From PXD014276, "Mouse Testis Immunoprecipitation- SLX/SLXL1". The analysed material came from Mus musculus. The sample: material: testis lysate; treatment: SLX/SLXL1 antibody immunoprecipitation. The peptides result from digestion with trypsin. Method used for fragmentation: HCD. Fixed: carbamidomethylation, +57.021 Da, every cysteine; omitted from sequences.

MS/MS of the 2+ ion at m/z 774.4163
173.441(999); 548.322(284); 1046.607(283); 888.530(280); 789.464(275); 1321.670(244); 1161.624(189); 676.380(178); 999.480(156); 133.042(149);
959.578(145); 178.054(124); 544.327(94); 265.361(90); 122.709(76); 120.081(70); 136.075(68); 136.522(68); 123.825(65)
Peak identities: 548.322 (y4), 676.380 (y5), 789.464 (y6), 888.530 (y7), 959.578 (y8), 1046.607 (y9), 1161.624 (y10), 1321.670 (y11), 133.042 (imm C(cam)), 136.075 (imm Y)
Proposed peptides:
* LLCDSAVLQPYLR (99%)
Modified residues: only the fixed ones; Calculated monoisotopic mass: 1546.8177 Da; Precursor mass error: +0.2 ppm; Bond coverage: 8 of 12; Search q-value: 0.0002; Residues the ladder does not order: P10-R13